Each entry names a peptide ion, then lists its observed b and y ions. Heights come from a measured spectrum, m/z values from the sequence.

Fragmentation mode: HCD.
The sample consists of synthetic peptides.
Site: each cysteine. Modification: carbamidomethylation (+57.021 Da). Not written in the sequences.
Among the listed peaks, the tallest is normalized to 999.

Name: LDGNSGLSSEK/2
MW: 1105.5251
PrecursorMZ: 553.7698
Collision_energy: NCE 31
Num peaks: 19
147.113 118 y1
229.118 587 b2
276.155 51 y2
286.140 102 b3
354.182 28 y7 2+
363.187 141 y3
400.183 56 b4
411.204 10 y8 2+
439.714 16 y9 2+
450.219 327 y4
487.215 42 b5
497.228 13 y10 2+
563.304 78 y5
620.325 371 y6
707.357 421 y7
744.352 15 b8
821.400 125 y8
878.421 999 y9
993.448 751 y10

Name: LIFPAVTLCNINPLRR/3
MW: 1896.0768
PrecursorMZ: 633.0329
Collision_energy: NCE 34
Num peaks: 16
175.119 92 y1
227.175 284 b2
271.182 6 y4 2+
374.244 9 b3
521.782 25 y8 2+
541.357 14 y4
578.324 42 y9 2+
628.848 216 y10 2+
655.400 10 y5
678.382 225 y11 2+
713.901 352 y12 2+
762.427 999 y13 2+
835.962 589 y14 2+
892.504 43 y15 2+
1042.557 11 y8
1256.689 9 y10

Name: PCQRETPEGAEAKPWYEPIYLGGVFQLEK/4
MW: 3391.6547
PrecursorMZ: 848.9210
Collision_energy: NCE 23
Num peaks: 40
147.113 71 y1
258.091 19 b2
276.155 50 y2
386.674 34 b6 2+
389.239 53 y3
495.785 148 y9 2+
499.722 53 b8 2+
517.298 50 y4
528.232 23 b9 2+
563.751 63 b10 2+
577.316 154 y10 2+
628.272 68 b11 2+
634.293 28 b16 3+
663.791 45 b12 2+
664.366 146 y5
671.293 30 b5
677.307 212 b17 3+
682.385 297 y12 2+
709.658 575 b18 3+
727.838 63 b13 2+
747.353 386 b19 3+
763.435 52 y6
772.341 47 b6
801.707 380 b20 3+
820.456 285 y7
839.402 164 b21 3+
858.409 60 b22 3+
869.393 29 b7
869.404 29 b15 2+
877.478 999 y8
910.439 27 b24 3+
990.562 271 y9
1015.457 365 b17 2+
1120.526 333 b19 2+
1126.495 19 b10
1153.625 210 y10
1202.057 210 b20 2+
1258.599 24 b21 2+
1266.709 19 y11
1363.762 60 y12

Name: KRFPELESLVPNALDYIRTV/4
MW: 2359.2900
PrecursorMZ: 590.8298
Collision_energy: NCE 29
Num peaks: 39
118.086 19 y1
219.134 20 y2
326.195 40 y5 2+
329.687 6 b5 2+
375.235 120 y3
383.708 14 y6 2+
386.229 4 b6 2+
432.915 17 b11 3+
440.250 34 y7 2+
450.751 22 b7 2+
470.930 12 b12 3+
475.769 5 y8 2+
488.319 270 y4
494.267 24 b8 2+
494.609 126 b13 3+
532.303 8 b14 3+
532.790 7 y9 2+
550.809 255 b9 2+
581.317 139 y10 2+
600.343 869 b10 2+
648.869 43 b11 2+
651.382 379 y5
658.367 16 b5
705.891 399 b12 2+
741.409 519 b13 2+
748.411 41 b19 3+
766.409 999 y6
771.451 15 b6
797.951 14 b14 2+
855.465 88 b15 2+
879.493 157 y7
900.494 19 b7
936.996 7 b16 2+
950.531 46 y8
987.526 7 b8
1064.573 19 y9
1100.610 29 b9
1161.626 10 y10
1199.678 110 b10

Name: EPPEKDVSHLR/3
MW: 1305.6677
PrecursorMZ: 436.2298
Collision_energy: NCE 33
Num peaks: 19
175.119 236 y1
213.135 131 y3 2+
227.103 233 b2
256.651 104 y4 2+
288.203 138 y2
306.185 77 y5 2+
363.698 45 y6 2+
425.262 238 y3
427.746 253 y7 2+
492.267 133 y8 2+
510.243 23 b9 2+
512.294 355 y4
540.793 999 y9 2+
581.293 25 b5
589.320 53 y10 2+
611.362 133 y5
726.389 245 y6
854.484 181 y7
983.527 63 y8

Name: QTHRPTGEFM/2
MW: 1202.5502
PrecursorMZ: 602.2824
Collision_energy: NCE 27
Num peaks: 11
150.058 822 y1
297.127 999 y2
454.223 663 b8 2+
487.729 570 y8 2+
527.757 589 b9 2+
538.253 372 y9 2+
681.291 698 y6
837.392 580 y7
907.438 927 b8
974.451 860 y8
1054.506 351 b9

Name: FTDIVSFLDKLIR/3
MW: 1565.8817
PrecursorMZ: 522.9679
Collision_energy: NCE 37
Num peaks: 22
175.119 161 y1
249.123 135 b2
265.195 6 y4 2+
288.203 63 y2
322.708 16 y5 2+
364.150 87 b3
379.250 66 y6 2+
401.287 108 y3
452.784 130 y7 2+
477.234 6 b4
496.300 320 y8 2+
529.382 442 y4
545.835 229 y9 2+
602.377 60 y10 2+
644.409 374 y5
659.890 58 y11 2+
710.414 40 y12 2+
757.493 369 y6
904.561 324 y7
991.594 999 y8
1090.662 371 y9
1203.746 28 y10

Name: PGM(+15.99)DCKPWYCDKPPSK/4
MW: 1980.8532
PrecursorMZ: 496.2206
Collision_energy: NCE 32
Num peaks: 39
147.113 206 y1
155.081 124 b2
214.629 209 y4 2+
234.145 90 y2
278.676 66 y5 2+
302.117 137 b3
331.198 273 y3
401.665 35 b7 2+
416.205 80 y7 2+
417.144 558 b4
426.538 360 y10 3+
428.250 999 y4
469.236 31 y11 3+
494.704 89 b8 2+
497.737 111 y8 2+
518.877 19 b12 3+
522.579 431 y12 3+
551.228 88 b13 3+
556.345 151 y5
560.922 50 y13 3+
576.236 110 b9 2+
577.174 130 b5
583.579 36 b14 3+
590.776 153 y9 2+
609.934 52 y14 3+
612.590 111 b15 3+
628.941 232 y15 3+
639.303 823 y10 2+
671.372 129 y6
703.350 35 y11 2+
705.269 122 b6
713.765 156 b11 2+
777.812 39 b12 2+
783.366 32 y12 2+
831.403 184 y7
840.879 114 y13 2+
988.402 18 b8
994.466 158 y8
1180.546 34 y9

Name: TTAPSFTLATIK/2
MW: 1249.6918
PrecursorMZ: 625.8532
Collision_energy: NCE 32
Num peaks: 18
147.113 78 y1
203.103 223 b2
260.197 44 y2
274.140 28 b3
361.245 89 y3
371.193 3 b4
397.245 7 y7 2+
432.282 125 y4
489.287 999 y9 2+
524.805 121 y10 2+
545.366 86 y5
605.293 5 b6
646.413 191 y6
793.482 223 y7
880.514 379 y8
977.567 702 y9
1048.604 215 y10
1149.651 9 y11

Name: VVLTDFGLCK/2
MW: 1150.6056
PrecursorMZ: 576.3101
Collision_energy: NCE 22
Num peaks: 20
147.113 32 y1
199.144 999 b2
307.143 52 y2
312.228 196 b3
413.276 60 b4
420.228 14 y3
420.700 7 y7 2+
477.242 462 y8 2+
477.249 462 y4
526.776 56 y9 2+
528.303 48 b5
624.317 94 y5
675.371 13 b6
732.393 9 b7
739.344 151 y6
840.392 397 y7
845.477 9 b8
953.476 929 y8
1005.507 9 b9
1052.544 45 y9

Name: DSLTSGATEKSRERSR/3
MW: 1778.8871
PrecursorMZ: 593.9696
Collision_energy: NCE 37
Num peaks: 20
175.119 100 y1
203.066 241 b2
209.630 10 y3 2+
262.151 40 y2
316.150 50 b3
395.718 12 y6 2+
417.198 72 b4
418.252 37 y3
459.765 84 y7 2+
524.286 20 y8 2+
547.295 11 y4
574.810 75 y9 2+
610.329 58 y10 2+
617.307 12 b12 2+
638.839 369 y11 2+
682.355 840 y12 2+
732.879 999 y13 2+
789.421 136 y14 2+
790.428 25 y6
832.937 10 y15 2+